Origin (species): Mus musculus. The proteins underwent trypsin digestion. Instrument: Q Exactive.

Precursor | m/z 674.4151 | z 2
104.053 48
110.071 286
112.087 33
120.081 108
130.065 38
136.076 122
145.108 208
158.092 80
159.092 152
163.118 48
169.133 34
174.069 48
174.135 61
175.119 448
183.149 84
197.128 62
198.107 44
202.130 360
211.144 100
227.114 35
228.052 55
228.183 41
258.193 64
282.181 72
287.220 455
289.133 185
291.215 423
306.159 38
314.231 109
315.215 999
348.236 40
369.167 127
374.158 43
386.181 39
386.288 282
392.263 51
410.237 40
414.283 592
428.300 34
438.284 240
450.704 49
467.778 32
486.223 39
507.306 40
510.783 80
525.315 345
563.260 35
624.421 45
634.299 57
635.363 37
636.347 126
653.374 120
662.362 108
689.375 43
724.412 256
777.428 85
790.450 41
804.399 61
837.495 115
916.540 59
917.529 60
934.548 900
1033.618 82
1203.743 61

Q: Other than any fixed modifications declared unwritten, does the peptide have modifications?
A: Yes, the following: an iTRAQ 4-plex tag on the N-terminus and an iTRAQ 4-plex tag on K10.

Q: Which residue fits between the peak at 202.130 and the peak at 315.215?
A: A difference of 113.085 is observed; it matches leucine or isoleucine (L/I), residue mass 113.084.

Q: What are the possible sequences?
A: (itraq4)-GIVPLAQSFK(itraq4) (firm)

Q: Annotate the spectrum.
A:
- 120.08: F immonium
- 145.11: cleaved tag
- 169.13: internal VP-CO
- 174.14: a1
- 183.15: internal PL-CO
- 197.13: internal VP
- 202.13: b1
- 211.14: internal PL
- 282.18: internal PLA
- 287.22: a2
- 291.22: y1
- 315.22: b2
- 386.29: a3
- 410.24: internal PLAQ
- 414.28: b3
- 438.28: y2
- 467.78: y7²⁺
- 507.31: y3-H2O
- 525.32: y3
- 624.42: b5
- 635.36: y4-H2O
- 636.35: y4-NH3
- 653.37: y4
- 724.41: y5
- 837.50: y6
- 916.54: y7-H2O
- 917.53: y7-NH3
- 934.55: y7
- 1033.62: y8

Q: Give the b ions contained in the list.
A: b1, b2, b3 and b5.

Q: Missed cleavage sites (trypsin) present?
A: No.

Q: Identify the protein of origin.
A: Aldo-keto reductase family 1 member C13 (Akr1c13, Q8VC28), residues 264 to 273 (other genes whose proteins hold it: 1).